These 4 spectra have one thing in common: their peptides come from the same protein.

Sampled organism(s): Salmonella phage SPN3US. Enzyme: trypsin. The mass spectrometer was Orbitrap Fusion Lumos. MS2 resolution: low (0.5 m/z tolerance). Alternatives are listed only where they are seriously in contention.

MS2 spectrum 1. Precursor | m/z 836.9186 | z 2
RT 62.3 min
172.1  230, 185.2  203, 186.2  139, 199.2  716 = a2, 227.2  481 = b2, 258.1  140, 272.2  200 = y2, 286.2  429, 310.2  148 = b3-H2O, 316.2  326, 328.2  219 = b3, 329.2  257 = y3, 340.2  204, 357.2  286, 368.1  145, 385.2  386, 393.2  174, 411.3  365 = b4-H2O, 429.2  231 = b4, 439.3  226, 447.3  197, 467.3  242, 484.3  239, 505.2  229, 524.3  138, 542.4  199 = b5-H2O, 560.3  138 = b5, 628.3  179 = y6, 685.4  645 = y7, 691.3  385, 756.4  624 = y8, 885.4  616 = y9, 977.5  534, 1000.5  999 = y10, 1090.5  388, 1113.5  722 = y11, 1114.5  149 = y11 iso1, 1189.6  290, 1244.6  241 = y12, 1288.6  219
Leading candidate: LITTMLDEAGNNAGPR
ID confidence: 0.99

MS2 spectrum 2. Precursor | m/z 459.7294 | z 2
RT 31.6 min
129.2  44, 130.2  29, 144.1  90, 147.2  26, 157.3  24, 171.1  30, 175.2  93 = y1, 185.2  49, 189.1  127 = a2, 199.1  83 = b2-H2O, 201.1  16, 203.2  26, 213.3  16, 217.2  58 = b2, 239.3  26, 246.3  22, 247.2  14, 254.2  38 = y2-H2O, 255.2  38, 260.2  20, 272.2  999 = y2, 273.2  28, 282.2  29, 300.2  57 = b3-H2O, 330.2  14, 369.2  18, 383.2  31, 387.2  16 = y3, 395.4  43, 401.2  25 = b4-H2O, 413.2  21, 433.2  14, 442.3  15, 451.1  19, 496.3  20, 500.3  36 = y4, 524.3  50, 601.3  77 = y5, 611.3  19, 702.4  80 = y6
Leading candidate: DTTTLDPR
ID confidence: 0.99

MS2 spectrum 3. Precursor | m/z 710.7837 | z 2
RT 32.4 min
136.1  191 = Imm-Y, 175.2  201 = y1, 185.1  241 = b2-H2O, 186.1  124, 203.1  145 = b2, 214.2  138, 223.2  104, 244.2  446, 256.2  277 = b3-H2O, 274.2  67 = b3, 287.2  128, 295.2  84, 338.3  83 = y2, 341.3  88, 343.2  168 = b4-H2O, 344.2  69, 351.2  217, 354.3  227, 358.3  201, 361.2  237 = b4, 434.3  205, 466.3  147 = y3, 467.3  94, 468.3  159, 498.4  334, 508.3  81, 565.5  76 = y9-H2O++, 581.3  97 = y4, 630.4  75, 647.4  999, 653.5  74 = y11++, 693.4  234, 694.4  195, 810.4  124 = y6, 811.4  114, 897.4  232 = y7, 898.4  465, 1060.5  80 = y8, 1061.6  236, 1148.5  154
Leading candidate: DSASYSNDDQYR
ID confidence: 0.99

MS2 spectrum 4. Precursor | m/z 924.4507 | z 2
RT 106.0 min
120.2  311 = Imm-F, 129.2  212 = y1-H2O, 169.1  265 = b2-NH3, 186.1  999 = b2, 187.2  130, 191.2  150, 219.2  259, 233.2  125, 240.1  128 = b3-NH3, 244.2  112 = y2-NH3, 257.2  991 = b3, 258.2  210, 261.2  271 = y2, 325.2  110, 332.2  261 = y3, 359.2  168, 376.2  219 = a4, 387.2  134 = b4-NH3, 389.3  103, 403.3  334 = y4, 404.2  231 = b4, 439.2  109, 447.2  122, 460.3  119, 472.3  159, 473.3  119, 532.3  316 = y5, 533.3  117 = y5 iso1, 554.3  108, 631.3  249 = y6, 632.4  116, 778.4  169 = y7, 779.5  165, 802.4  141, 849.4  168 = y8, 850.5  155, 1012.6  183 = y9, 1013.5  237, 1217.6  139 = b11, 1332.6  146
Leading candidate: GQAFLDGFYAFVEAANK
ID confidence: 0.99

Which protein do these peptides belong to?
Uncharacterized protein (SPN3US_0043, G5DED6).

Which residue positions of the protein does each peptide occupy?
DTTTLDPR (5-12), DSASYSNDDQYR (19-30), LITTMLDEAGNNAGPR (33-48), GQAFLDGFYAFVEAANK (75-91).

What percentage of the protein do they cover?
53 of 166 residues covered (32%).